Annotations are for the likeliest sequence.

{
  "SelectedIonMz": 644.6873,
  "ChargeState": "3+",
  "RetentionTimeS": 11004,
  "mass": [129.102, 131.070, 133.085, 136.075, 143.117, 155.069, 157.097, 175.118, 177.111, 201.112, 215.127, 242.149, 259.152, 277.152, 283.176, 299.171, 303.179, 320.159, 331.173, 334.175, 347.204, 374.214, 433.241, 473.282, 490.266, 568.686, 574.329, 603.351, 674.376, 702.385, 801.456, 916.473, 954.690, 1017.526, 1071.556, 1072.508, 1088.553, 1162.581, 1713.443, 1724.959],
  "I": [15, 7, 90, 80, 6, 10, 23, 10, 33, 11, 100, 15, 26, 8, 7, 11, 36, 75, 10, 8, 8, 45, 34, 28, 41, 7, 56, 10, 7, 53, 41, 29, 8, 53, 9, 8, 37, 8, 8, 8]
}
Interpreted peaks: 175.118: y1 +R | 303.179: y2 +Q | 374.214: y3 +A | 473.282: y4 +V | 574.329: y5 +T | 702.385: y6 +Q | 801.456: y7 +V | 916.473: y8 +D | 1017.526: y9 +T | 1088.553: y10 +A | 157.097: b1 +[Carbamyl]-L | 320.159: b2 +Y | 433.241: b3 +I | 490.266: b4 +G | 603.351: b5 +L | 674.376: b6 +A | 1071.556: y10-NH3 | 129.102: a1 | 242.149: int GLA | 277.152: int YI | 299.171: int VAQ | 334.175: int YIG | 136.075: Imm-Y
ID: [Carbamyl]-LYIGLAGLATDVQTVAQR
Est. probability: 0.99
Modified residues: carbamylation on the N-terminus
Molecular formula: C85H142N24O27
Protein match: Proteasome subunit beta type-3 (PSMB3, P49720)
Protein positions: 49-66
Protein's organism: Homo sapiens

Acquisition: Species: Homo sapiens. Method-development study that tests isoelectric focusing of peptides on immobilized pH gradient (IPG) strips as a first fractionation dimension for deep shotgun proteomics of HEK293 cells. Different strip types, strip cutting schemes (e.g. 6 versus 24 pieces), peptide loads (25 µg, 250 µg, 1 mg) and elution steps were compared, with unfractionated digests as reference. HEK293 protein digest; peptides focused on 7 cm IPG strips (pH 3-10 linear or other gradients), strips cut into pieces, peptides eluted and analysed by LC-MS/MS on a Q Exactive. The protease here was trypsin. The technique used to fragment the peptides was HCD.